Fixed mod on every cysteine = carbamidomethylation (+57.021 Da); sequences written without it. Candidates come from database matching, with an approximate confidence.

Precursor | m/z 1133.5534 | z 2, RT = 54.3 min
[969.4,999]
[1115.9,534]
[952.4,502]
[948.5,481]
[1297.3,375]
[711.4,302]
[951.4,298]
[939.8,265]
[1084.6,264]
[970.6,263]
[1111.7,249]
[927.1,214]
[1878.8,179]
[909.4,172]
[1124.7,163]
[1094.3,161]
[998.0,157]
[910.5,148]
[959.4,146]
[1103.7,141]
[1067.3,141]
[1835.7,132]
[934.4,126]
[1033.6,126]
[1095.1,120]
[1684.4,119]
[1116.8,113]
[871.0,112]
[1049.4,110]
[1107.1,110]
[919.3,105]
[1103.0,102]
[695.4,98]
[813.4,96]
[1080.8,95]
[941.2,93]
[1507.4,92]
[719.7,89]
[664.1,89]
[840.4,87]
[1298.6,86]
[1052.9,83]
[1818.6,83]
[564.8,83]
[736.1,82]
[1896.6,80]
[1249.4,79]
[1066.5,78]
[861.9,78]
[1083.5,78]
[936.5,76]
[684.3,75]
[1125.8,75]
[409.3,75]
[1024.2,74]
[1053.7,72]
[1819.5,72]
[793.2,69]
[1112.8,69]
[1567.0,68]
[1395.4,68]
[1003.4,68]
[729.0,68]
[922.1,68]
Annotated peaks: {"y3-NH3+": 409.3, "y5+": 711.4, "y6+": 840.4, "y15++": 948.5, "y7-H2O+": 951.4, "y7-NH3+": 952.4, "y7+": 969.4, "y16++": 998.0, "y17++": 1033.6, "y8-H2O+": 1066.5, "y8-NH3+": 1067.3, "y8+": 1084.6, "p-H2O++": 1124.7, "b12+": 1297.3, "y15-NH3+": 1878.8}
ID: SLAVPTIEELEDEEERNHR, probability 99%
Chemical formula: C94H152N28O37 | Bond coverage: 7 of 18 | Species: Homo sapiens | Residues whose order the peaks leave open: S1-L2, P5-E11, E15-R19

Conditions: The sample analysed here came from Homo sapiens. Sample conditions: material: cultured cells; health: colorectal cancer; mixed cell lines: SW480 (non-metastatic) and SW620 (metastatic). Digestion of the proteins employed trypsin. Instrument used: LTQ Orbitrap Velos. Fragment masses are of low resolution, good to about 0.5 m/z.